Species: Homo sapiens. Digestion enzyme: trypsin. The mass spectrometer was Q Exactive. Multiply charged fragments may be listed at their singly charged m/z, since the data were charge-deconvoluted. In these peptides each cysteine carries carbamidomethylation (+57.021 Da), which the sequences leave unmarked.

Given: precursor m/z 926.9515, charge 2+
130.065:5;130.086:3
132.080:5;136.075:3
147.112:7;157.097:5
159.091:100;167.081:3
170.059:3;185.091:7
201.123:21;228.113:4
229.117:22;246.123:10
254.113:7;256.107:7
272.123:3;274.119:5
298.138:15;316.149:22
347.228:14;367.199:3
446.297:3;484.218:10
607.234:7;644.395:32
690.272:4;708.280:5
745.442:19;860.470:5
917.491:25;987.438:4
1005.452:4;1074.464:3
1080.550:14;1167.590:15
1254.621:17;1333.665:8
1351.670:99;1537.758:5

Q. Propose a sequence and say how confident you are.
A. DLSWPSSYGDTPTVSIK (99%)

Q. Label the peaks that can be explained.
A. 147.112: y1+, 347.228: y3+, 446.297: y4+, 644.395: y6+, 745.442: y7+, 860.470: y8+, 917.491: y9+, 1080.550: y10+, 1167.590: y11+, 1254.621: y12+, 1351.670: y13+, 1537.758: y14+, 229.117: b2+, 316.149: b3+, 130.086: y1-NH3+, 1333.665: y13-H2O+, 298.138: b3-H2O+, 484.218: b4-H2O+, 201.123: a2+, 157.097: internal-PS-CO, 167.081: internal-PS-H2O, 185.091: internal-PS, 246.123: internal-SW-CO, 254.113: internal-PSS-H2O, 256.107: internal-SW-H2O, 272.123: internal-PSS, 274.119: internal-SW, 607.234: internal-PSSYGD, 136.075: imm. Y, 159.091: imm. W

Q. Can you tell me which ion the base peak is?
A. The peak at m/z 159.091 comes from imm. W, that is, the immonium ion of tryptophan.

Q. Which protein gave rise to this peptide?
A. Tandem C2 domains nuclear protein (TC2N, Q8N9U0), residues 249 to 265.